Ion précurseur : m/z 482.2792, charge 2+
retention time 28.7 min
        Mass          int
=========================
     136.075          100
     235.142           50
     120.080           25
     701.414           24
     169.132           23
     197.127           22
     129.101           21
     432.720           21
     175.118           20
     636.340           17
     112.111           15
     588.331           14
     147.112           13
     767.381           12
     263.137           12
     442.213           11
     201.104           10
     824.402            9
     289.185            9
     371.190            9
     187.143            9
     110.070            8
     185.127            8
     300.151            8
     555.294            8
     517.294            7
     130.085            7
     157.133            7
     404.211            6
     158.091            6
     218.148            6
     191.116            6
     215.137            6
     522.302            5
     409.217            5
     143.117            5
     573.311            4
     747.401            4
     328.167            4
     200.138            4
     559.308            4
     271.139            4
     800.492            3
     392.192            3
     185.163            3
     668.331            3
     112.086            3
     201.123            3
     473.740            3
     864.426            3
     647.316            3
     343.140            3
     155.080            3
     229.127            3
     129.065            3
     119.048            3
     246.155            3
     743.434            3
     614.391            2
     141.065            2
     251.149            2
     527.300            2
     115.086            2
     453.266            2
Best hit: YVIALDAAK - high
PTMs: none
Chemical formula: C45H74N10O13
Theoretical neutral mass: 962.5437 Da
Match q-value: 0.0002
Measured neutral mass: 962.544 Da
Residues whose order the peaks leave open: Y1-V2
Peak assignments: y1-H2O 129.101 | y1-NH3 130.085 | immonium Y 136.075 | y1 147.112 | internal IA-CO 157.133 | internal IA 185.127 | y2-H2O 200.138 | y2-NH3 201.123 | y2 218.148 | a2 235.142 | b2 263.137 | y3 289.185 | internal ALD 300.151 | internal ALDA 371.190 | y4 404.211 | y5 517.294 | y6 588.331 | y7 701.414

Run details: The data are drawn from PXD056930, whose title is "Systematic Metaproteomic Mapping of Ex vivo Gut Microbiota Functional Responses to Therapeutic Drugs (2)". Ex vivo fecal microbiota cultured with drugs; proteins trypsin-digested; label-free nanoLC-MS/MS on C18 tip column, 1 h gradient, Orbitrap Exploris 480, DDA top-15 HCD. Experimental condition: organism: human gut metagenome; material: feces (ex vivo cultured gut microbiota). Enzymatic digestion was performed using trypsin. Data were collected with HCD fragmentation on Orbitrap Exploris 480.